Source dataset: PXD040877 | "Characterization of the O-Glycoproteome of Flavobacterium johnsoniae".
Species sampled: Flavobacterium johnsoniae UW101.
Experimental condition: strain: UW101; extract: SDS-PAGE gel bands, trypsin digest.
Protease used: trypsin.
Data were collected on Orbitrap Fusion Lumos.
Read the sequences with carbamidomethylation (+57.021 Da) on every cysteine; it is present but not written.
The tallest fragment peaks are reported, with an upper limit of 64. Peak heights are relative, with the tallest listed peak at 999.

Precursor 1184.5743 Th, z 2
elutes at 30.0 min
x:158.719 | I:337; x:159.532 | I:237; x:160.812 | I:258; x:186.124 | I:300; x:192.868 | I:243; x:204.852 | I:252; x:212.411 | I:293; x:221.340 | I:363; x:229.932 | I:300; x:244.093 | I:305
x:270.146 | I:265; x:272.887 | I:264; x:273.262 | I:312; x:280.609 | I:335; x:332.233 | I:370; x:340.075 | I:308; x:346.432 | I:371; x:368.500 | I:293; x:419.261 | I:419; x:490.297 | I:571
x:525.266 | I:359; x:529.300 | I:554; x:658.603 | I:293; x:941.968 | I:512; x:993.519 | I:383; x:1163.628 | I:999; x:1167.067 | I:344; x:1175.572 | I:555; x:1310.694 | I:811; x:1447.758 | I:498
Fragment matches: int. GK (186.124), b2 (244.093), y3 (332.233), y4 (419.261), y5 (490.297), y18(2+) (941.968), y10 (993.519), y12 (1163.628), parent-H2O(2+) (1175.572), y13 (1310.694), y14 (1447.758)
First choice: ENIEGNYTHFGISVTTDASGKK
Conf.: highly likely, 90%
Alternatives: none close
PTMs: none
Chemical formula: C102H158N28O37
Calculated monoisotopic mass: 2367.1343 Da
Mass error: -0.1 ppm
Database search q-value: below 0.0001
Precursor neutral mass: 2367.134 Da
Residues the ladder does not order: E1-N2, I3-E4, G5-T8, G11-I12, S13-D17, G20-K22